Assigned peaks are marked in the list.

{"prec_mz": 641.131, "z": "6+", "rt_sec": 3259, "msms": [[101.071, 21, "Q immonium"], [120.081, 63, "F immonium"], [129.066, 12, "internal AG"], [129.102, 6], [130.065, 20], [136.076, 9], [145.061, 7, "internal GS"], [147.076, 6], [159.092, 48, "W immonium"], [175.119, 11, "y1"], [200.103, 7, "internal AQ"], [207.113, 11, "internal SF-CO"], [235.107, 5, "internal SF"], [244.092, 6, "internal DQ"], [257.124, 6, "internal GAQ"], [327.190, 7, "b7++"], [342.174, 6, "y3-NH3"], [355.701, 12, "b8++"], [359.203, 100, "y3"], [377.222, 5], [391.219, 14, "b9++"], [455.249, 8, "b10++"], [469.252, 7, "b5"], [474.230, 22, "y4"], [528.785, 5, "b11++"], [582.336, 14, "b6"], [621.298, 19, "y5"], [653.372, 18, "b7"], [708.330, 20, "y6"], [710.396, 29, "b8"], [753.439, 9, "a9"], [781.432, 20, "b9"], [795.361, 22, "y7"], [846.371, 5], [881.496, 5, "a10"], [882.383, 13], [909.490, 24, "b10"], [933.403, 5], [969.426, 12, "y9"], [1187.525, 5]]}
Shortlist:
1. GRPASLAGAQFGGSGLEDRPSSGSWGSGDQSSSSFDPSR [0.90]
Mods: none; Chemical formula: C159H241N51O61; Theoretical neutral mass: 3840.7324 Da; Share of listed intensity explained: 89%; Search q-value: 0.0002; Protein match: Transcription factor E2-alpha (TCF3, P15923); Species: Homo sapiens; Observed mass: 3840.742 Da; Stretches of unproven order: G1-S5, G12-Q30, P37-S38

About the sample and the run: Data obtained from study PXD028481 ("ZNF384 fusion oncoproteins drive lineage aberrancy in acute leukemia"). Species: Homo sapiens. The protein sample was treated with trypsin for digestion. Precursors were fragmented using HCD; instrument: Q Exactive.